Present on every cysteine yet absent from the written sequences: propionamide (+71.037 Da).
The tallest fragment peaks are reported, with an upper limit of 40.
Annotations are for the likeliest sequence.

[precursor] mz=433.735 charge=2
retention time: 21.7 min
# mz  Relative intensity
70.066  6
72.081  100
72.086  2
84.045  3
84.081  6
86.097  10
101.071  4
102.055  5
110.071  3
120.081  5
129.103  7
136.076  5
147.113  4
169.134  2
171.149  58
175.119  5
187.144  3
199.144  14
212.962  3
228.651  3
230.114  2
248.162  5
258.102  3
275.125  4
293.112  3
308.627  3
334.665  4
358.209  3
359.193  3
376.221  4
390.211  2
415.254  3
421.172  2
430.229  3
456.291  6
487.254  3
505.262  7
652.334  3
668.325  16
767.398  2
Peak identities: 147.113 (y1); 248.162 (y2); 376.221 (y3); 505.262 (y4); 652.334 (y5); 129.103 (y1-18); 358.209 (y3-18); 359.193 (y3-17); 487.254 (y4-18); 187.144 (a2); 84.045 (Imm-E-18); 84.081 (Imm-K-17); 86.097 (Imm-L/I); 101.071 (Imm-Q); 102.055 (Imm-E); 120.081 (Imm-F)
ID: TLFEQTK
Conf.: 99%
Matched intensity: 23%
Backbone bonds with an ion: 5 of 6
From protein: Deformed epidermal autoregulatory factor 1 homolog (DEAF1, A0A3Q1LRM9)
Protein's organism: Bos taurus
Precursor neutral mass: 865.455 Da

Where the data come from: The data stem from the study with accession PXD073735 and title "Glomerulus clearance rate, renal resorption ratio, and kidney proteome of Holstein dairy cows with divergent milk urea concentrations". Species: Bos taurus. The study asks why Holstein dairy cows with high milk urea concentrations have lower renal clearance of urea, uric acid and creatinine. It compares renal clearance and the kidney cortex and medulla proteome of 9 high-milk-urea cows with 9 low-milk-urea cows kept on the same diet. Recorded for this sample: strain: German Holstein; material: kidney cortex and medulla; medium: total mixed ration, 15% crude protein. Peptides were produced with trypsin as the protease. Instrument: Q Exactive HF.